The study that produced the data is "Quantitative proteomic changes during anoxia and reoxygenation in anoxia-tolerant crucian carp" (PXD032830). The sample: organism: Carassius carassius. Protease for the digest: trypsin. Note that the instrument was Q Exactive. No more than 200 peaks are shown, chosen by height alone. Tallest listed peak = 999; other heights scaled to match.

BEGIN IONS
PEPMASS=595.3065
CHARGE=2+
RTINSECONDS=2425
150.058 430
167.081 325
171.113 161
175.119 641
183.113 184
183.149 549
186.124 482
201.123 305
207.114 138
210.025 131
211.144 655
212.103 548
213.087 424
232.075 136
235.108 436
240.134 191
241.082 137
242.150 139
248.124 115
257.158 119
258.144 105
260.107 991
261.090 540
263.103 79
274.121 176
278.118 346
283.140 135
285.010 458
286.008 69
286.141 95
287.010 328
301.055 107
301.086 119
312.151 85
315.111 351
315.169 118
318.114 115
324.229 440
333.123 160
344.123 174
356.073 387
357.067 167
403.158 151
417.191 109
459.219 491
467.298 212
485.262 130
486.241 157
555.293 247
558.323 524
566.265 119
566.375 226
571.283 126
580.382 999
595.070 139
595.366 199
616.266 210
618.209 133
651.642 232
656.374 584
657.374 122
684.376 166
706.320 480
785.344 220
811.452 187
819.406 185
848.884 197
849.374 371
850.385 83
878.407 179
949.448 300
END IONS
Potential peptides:
1) AGKPIIC[+57.0215]ATQM (99%)
Modifications: carbamidomethylation on C7; Backbone bonds with an ion: 6 of 10; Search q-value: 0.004; Peptide ends: one end was not made by the enzyme; Residues whose order the peaks leave open: A1-K3, P4-I5, C7-A8
Marked peaks: b6 580.382; y2-H2O 260.107; y2-NH3 261.090; y1 150.058; y2 278.118; b5 467.298; b3-NH3 240.134; b8 811.452; b3 257.158